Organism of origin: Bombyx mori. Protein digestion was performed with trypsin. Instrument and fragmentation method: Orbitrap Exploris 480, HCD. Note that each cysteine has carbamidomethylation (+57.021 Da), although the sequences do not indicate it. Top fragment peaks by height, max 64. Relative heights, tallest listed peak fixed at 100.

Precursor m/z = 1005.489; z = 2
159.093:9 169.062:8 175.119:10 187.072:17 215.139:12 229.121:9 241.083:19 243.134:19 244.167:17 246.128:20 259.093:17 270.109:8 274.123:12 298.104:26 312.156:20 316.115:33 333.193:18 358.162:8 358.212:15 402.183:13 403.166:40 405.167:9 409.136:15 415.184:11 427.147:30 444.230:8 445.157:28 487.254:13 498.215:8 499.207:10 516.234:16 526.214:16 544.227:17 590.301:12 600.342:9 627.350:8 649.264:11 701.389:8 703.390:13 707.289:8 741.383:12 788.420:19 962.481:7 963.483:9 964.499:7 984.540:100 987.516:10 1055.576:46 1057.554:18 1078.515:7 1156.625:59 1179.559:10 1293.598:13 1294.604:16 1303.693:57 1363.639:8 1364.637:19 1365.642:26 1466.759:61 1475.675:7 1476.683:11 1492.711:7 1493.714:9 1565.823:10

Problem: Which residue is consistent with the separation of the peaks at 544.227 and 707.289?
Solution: Between the peaks lies a gap of 163.062, matching tyrosine (Y), for which the residue mass is 163.063.

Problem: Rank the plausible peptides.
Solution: {"EGEEVYFTAPVSTIENPK": "99%"}

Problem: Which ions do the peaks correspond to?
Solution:
b2-H2O 169.062
b2 187.072
internal TI 215.139
internal EV 229.121
internal EE-H2O 241.083
internal IE 243.134
y2 244.167
internal EE 259.093
b3-H2O 298.104
b3 316.115
internal EEV 358.162
y3 358.212
internal GEEV 415.184
b4-H2O 427.147
b4 445.157
y4 487.254
a5 516.234
b5-H2O 526.214
b5 544.227
y5 600.342
y6 701.389
b6 707.289
y7 788.420
y9 984.540
y10 1055.576
y11 1156.625
y12 1303.693
y13 1466.759
y14 1565.823

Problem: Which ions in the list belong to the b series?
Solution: b2, b3, b4, b5 and b6.

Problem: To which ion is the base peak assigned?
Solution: m/z 984.540 represents y9, namely the last 9 residues (PVSTIENPK), charge 1+.